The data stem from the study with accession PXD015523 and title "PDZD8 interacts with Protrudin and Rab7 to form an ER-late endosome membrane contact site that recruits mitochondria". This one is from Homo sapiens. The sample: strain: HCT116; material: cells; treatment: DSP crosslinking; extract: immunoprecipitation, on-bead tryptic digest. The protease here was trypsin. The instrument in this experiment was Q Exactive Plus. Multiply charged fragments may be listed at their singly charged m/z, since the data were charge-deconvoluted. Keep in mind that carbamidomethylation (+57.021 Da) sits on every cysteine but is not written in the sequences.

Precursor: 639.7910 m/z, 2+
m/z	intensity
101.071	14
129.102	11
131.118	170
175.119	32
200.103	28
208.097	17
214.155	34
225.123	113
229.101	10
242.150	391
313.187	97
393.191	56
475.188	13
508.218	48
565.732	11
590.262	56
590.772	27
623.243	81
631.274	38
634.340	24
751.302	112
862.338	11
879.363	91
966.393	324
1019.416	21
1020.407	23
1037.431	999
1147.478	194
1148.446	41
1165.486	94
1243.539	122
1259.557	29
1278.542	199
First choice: IQASQQDDSMR (high, 99%)
Mods: none | Elemental formula: C49H83N17O21S | Monoisotopic mass: 1277.5670 Da | Share of listed intensity explained: 80% | Backbone bonds with an ion: 9 of 10 | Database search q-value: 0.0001 | Source protein: Lipolysis-stimulated lipoprotein receptor (LSR, Q86X29) | Protein positions: 393-403 | Neutral mass: 1277.567 Da | Residues the ladder does not order: S9-M10
Peak assignments: 101.071 immonium Q | 175.119 y1 | 200.103 int. QA | 214.155 a2 | 225.123 b2-NH3 | 242.150 b2 | 313.187 b3 | 393.191 y3 | 475.188 y8-NH3^2+ | 508.218 y4 | 623.243 y5 | 631.274 p-NH3^2+ | 751.302 y6 | 862.338 y7-NH3 | 879.363 y7 | 966.393 y8 | 1019.416 y9-H2O | 1020.407 y9-NH3 | 1037.431 y9 | 1147.478 y10-H2O | 1165.486 y10